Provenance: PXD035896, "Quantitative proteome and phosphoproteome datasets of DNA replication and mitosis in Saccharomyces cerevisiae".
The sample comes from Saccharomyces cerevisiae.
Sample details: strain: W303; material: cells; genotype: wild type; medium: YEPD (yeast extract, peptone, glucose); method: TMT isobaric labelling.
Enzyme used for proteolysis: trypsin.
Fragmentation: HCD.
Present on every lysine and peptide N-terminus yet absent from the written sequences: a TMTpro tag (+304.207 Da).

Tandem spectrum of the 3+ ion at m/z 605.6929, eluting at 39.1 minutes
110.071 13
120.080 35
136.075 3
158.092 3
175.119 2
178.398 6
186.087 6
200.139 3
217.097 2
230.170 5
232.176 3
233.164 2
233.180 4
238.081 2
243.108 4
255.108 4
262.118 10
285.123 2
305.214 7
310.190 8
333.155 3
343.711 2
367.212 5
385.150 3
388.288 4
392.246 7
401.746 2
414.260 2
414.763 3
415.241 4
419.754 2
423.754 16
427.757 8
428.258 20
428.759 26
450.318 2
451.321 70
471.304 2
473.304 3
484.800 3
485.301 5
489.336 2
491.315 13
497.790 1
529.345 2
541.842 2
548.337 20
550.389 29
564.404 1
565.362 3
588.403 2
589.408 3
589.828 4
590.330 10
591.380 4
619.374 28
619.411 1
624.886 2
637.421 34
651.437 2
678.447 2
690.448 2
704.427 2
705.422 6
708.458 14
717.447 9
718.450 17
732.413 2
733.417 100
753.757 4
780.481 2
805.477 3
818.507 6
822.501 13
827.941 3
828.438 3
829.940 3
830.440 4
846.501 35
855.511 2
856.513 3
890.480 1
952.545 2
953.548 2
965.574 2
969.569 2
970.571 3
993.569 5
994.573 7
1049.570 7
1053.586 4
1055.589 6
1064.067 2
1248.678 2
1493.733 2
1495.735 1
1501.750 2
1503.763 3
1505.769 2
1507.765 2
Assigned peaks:
  451.32 y1 +K
  550.39 y2 +V
  637.42 y3 +S
  708.46 y4 +A
  822.50 y5 +N
  969.57 y6 +F
  392.25 b1 +S
  491.32 b2 +V
  548.34 b3 +G
  619.37 b4 +A
  733.42 b5 +N
  846.50 b6 +L
  993.57 b7 +F
  619.41 y3-18
  690.45 y4-18
  805.48 y5-17
  952.55 y6-17
  473.30 b2-18
  591.38 a4
  705.42 a5
  818.51 a6
  965.57 a7
  158.09 AN-28 internal
  186.09 AN internal
  243.11 GAN internal
  262.12 FN internal
  333.16 FNA internal
  120.08 imm F
  305.21 whole tag
Candidates: {"SVGANLFNASVK": 0.99}
Modifications: only the fixed ones
Formula: C69[13C]14H137N17[15N]4O23
Explained intensity: 61%
Bonds covered: 11 of 11
Order taken from the database: none